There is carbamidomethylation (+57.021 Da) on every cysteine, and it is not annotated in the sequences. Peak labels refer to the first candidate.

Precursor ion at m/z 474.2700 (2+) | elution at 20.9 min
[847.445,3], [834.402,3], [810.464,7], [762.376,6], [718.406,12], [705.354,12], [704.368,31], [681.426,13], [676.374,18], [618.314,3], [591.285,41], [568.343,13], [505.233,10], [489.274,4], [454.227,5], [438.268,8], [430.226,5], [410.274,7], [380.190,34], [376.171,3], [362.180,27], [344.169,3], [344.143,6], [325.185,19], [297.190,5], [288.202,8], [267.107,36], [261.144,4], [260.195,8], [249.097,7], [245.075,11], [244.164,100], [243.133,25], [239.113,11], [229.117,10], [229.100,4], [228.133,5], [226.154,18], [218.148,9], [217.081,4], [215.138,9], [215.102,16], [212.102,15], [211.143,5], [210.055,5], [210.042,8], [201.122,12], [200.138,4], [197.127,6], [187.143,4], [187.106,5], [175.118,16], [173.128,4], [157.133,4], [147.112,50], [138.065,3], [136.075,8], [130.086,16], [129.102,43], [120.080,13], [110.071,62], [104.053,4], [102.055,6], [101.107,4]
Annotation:
147.112	y1
244.164	y2
568.343	y5
681.426	y6
810.464	y7
267.107	b2
380.190	b3
591.285	b5
704.368	b6
129.102	y1-H2O
130.086	y1-NH3
226.154	y2-H2O
249.097	b2-H2O
362.180	b3-H2O
239.113	a2
676.374	a6
200.138	internal NI-CO
211.143	internal LP
212.102	internal PN
215.138	internal EL-CO
228.133	internal NI
243.133	internal EL
325.185	internal LPN
438.268	internal LPNI
454.227	internal ELPN
101.107	imm. K
102.055	imm. E
110.071	imm. H
Sequence: HELPNIPK, 99%
Molecular formula: C43H70N12O12
Theoretical neutral mass: 946.5236 Da
Precursor mass error: +1.9 ppm
Intensity explained: 72%
Bonds covered: 6 of 7
Measured neutral mass: 946.525 Da
Peptide ends: one end was not made by the enzyme
Order not fixed by the main ion series: P4-N5

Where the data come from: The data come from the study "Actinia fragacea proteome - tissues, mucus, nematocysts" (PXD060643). In terms of species, the sample is from Actinia fragacea. Recorded for this sample: extract: SDT buffer protein extract, trypsin digest. Protein digestion was performed with trypsin. Spectra were acquired on Q Exactive HF.